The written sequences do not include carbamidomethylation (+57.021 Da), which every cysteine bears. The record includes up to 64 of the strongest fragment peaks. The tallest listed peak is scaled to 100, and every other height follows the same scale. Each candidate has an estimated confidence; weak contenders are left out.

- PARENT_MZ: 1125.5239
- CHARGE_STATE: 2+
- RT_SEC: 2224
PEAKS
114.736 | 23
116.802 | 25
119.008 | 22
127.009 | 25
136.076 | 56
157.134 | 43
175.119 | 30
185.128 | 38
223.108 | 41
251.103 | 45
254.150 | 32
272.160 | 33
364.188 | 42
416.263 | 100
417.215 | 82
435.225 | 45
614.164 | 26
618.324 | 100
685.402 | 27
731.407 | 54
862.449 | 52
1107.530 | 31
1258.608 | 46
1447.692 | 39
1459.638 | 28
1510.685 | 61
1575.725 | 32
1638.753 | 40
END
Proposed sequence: ALSYLQSTM(ox)M(ox)TEMLSDLQR
Est. probability: 0.90
Modifications: oxidation on M9 and oxidation on M10 | Calculated monoisotopic mass: 2249.0378 Da | Mass error: -2.0 ppm | Bonds covered: 8 of 18 | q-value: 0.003 | Observed mass: 2249.033 Da | Residues the ladder does not order: A1-L2, L5-E12, S15-D16, L17-Q18
Identified fragments: 136.076 (Y immonium) | 157.134 (a2) | 175.119 (y1) | 185.128 (b2) | 223.108 (internal-SY-CO) | 251.103 (internal-SY) | 254.150 (b3-H2O) | 272.160 (b3) | 364.188 (internal-LSY) | 416.263 (y3) | 417.215 (b4-H2O) | 435.225 (b4) | 618.324 (y5) | 731.407 (y6) | 862.449 (y7) | 1510.685 (y13-CH4SO) | 1638.753 (y14-CH4SO)

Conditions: Peptides were produced with trypsin as the protease. Instrument for these spectra: Q Exactive.